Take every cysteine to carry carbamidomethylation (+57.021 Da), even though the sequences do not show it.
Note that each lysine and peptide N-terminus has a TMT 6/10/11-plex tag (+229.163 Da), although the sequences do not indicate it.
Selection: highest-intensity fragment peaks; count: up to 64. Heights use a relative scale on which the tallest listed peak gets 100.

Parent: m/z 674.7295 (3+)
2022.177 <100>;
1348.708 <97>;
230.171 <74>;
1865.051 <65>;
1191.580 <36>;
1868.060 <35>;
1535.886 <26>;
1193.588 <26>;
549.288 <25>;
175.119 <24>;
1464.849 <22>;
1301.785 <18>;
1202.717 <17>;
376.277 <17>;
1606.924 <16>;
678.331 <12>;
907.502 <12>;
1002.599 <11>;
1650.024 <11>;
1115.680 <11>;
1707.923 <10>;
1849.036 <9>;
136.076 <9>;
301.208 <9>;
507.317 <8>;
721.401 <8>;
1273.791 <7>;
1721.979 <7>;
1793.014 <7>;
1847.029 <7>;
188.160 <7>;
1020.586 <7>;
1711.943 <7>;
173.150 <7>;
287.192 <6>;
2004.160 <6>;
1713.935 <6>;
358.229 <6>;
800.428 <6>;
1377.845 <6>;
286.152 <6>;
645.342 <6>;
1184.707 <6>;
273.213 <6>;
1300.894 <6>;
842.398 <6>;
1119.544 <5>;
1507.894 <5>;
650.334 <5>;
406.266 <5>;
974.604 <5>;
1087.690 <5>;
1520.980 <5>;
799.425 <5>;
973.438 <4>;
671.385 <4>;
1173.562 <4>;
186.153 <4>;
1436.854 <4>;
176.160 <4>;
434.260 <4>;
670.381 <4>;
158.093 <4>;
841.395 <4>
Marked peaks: 175.119 = y(1) | 721.401 = y(6) | 907.502 = y(8) | 1020.586 = y(9) | 1377.845 = y(10) | 1721.979 = y(13) | 301.208 = b(1) | 645.342 = b(4) | 1002.599 = b(5) | 1115.680 = b(6) | 1202.717 = b(7) | 1301.785 = b(8) | 1464.849 = b(9) | 1535.886 = b(10) | 1606.924 = b(11) | 158.093 = y(1)-17 | 286.152 = y(2)-17 | 1184.707 = b(7)-18 | 273.213 = a(1) | 974.604 = a(5) | 1087.690 = a(6) | 1273.791 = a(8) | 1436.854 = a(9) | 1507.894 = a(10) | 2022.177 = prec | 136.076 = imm. Y | 230.171 = tag ion
Putative IDs:
* ATNEKLSVYAALQR (confidence 0.99)
PTMs: only the fixed ones; Molecular formula: C84[13C]8H154N22[15N]2O26; Monoisotopic mass: 2021.1675 Da; Share of listed intensity explained: 47%; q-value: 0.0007; Species: Homo sapiens; Neutral mass: 2021.167 Da; Residues the ladder does not order: T2-E4, L12-Q13

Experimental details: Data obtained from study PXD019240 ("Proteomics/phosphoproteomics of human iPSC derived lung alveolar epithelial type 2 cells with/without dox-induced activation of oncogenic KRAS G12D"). This sample is of Homo sapiens origin. Tryptic digestion, TMT 10-plex labelling of eight samples, pooling, basic reversed-phase HPLC into 12 fractions; each fraction analysed directly for proteome and after phosphopeptide enrichment; HCD on Q Exactive HF-X; MaxQuant/Andromeda peak lists. Recorded for this sample: strain: iPSC line with NKX2-1 GFP and SFTPC tdTomato reporters; material: iPSC-derived alveolar epithelial type 2 cells; genotype: doxycycline-inducible KRAS G12D in AAVS1; extract: whole proteome; tmt mix: doxycycline vs vehicle. The proteins underwent trypsin digestion. Instrument of acquisition: Q Exactive HF-X. Peaks come from MaxQuant's processed lists, in which most multiply charged fragments are given as 1+.